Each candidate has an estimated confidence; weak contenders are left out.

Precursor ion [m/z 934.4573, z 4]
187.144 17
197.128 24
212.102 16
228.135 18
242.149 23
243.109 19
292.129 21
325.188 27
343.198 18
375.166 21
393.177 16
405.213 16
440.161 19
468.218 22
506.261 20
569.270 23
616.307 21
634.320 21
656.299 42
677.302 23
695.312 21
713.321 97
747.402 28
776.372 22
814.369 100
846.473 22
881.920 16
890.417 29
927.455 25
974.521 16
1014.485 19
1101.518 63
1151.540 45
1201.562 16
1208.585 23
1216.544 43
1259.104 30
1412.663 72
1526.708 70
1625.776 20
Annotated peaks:
468.218 y4
569.270 y5 +T
656.299 y6 +S
713.321 y7 +G
814.369 y8 +T
927.455 y9 +L
1014.485 y10 +S
1101.518 y11 +S
1216.544 y12 +D
1412.663 y14 +PV
1526.708 y15 +N
1625.776 y16 +V
881.920 y17(2+) +H
1151.540 y22(2+)
242.149 b3 +IGA
343.198 b4 +T
506.261 b5 +Y
634.320 b6 +Q
747.402 b7 +L
846.473 b8 +V
695.312 y7-18
325.188 b4-18
616.307 b6-18
197.128 internal-PV
212.102 internal-NP
228.135 internal-VQ
243.109 internal-QN
292.129 internal-YQ
375.166 internal-TYQ-18
393.177 internal-TYQ
405.213 internal-YQL
Assignment: IGATYQLVQNMTLGATYFHVNPVDSSLTGSTSD(-18.01)HK (50%) / IGATYQLVQNMTLGATYFHVNPVDSSLTGSTS(-18.01)DHK (25%) / IGATYQLVQNMTLGATYFHVNPVDSSLTGST(-18.01)SDHK (10%) / something unlisted (15%)
From protein: Porin domain-containing protein (CT0893, Q8KE01); Protein positions: 343-377; Species: Chlorobaculum tepidum

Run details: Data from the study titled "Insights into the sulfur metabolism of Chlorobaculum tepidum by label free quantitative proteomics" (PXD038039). The analysed material came from Chlorobaculum tepidum TLS. Recorded for this sample: material: whole cell lysate; time: 20 hours post incubation. Proteolysis: trypsin. For these spectra the fragmentation method was HCD.